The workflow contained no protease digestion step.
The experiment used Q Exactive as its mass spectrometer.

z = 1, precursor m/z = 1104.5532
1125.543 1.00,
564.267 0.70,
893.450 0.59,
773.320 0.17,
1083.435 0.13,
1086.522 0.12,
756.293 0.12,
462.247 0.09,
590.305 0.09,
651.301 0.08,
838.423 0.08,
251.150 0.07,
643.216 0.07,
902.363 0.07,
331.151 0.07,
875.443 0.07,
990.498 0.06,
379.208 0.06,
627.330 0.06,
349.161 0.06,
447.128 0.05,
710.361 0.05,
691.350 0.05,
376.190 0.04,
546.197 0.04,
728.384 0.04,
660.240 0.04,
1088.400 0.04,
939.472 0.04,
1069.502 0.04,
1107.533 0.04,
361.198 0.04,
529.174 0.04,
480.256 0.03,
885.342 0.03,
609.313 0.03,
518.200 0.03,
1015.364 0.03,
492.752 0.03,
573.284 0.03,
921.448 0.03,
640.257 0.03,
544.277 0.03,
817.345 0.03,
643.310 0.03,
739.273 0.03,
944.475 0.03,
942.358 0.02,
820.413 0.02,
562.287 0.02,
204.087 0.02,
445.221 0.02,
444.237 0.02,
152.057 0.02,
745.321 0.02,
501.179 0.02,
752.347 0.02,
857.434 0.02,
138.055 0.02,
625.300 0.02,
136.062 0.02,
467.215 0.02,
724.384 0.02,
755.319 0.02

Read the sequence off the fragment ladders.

The precursor at m/z 1104.5532 with charge 1+ has a neutral mass of 1103.546 Da.

For the y series, read from the C-terminus and start from water plus a proton (19.018):
y? 643.310: +624.292 = an unresolved gap
y? 893.450: +250.140 = possibly H + L/I
y? 990.498: +97.048 = P
Taking the last y ion from MH+ leaves 114.06 = N

The b ions, taken from the N-terminus, build up from a proton (1.007):
b? 349.161: +348.154 = an unresolved gap
b? 462.247: +113.086 = L/I
b? 590.305: +128.058 = Q
b? 691.350: +101.045 = T
b? 838.423: +147.073 = F
b? 939.472: +101.049 = T
Last b ion to whole peptide (MH+, less water): 147.07 = F

Given the precursor mass, the b ion at 349.161 and the y ion at 893.450 break bonds that are 137.05 apart: H

The matched peptide reads NPHLQTFTF and has a calculated mass of 1103.540 Da. Caveat: nothing in these steps tells L from I.

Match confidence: 99%
Fragment matches: 893.450: y7 | 1086.522: precursor-H2O | 462.247: b4 | 590.305: b5 | 838.423: b7 | 875.443: y7-H2O | 990.498: y8 | 379.208: internal-HLQ | 349.161: b3 | 691.350: b6 | 939.472: b8 | 480.256: internal-HLQT | 573.284: b5-NH3 | 921.448: b8-H2O | 643.310: y5 | 820.413: b7-H2O | 445.221: b4-NH3 | 444.237: b4-H2O | 625.300: y5-H2O